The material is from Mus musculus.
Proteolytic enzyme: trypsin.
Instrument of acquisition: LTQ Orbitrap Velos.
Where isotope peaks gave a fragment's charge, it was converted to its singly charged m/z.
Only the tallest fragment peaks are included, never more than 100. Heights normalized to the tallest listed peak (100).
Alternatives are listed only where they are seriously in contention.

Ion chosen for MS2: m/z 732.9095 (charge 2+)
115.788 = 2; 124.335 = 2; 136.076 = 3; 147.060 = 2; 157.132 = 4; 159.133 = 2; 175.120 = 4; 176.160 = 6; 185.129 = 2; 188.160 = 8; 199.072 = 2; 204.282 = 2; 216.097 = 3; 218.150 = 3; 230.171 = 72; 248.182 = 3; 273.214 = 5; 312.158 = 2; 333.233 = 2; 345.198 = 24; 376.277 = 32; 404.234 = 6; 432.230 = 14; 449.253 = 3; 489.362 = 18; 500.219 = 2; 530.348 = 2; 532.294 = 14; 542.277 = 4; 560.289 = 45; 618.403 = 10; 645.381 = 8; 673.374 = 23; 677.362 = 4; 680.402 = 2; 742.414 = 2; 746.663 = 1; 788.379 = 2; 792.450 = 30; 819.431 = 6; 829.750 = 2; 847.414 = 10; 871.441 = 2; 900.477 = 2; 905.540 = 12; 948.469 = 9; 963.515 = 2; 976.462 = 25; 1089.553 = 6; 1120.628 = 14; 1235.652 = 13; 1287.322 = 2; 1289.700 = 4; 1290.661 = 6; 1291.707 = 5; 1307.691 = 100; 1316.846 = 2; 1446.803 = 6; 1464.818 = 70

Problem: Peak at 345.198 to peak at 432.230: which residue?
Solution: gap=87.032; residue=serine (S); residue mass=87.032

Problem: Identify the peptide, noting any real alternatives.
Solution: [TMT6plex]-DSQIC[Propionamide]ELK[TMT6plex]
Probability: 0.99

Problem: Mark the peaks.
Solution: tag ion at 230.17, precursor at 1464.82, b3 at 560.29, y1 at 376.28, y4 at 792.45, b6 at 976.46, b1 at 345.20, b4 at 673.37, y2 at 489.36, y7 at 1120.63, a3 at 532.29, b2 at 432.23, y5 at 905.54, b5 at 847.41, y3 at 618.40, a6 at 948.47, a4 at 645.38, b7 at 1089.55, a2 at 404.23, b3-H2O at 542.28, int(SQ) at 216.10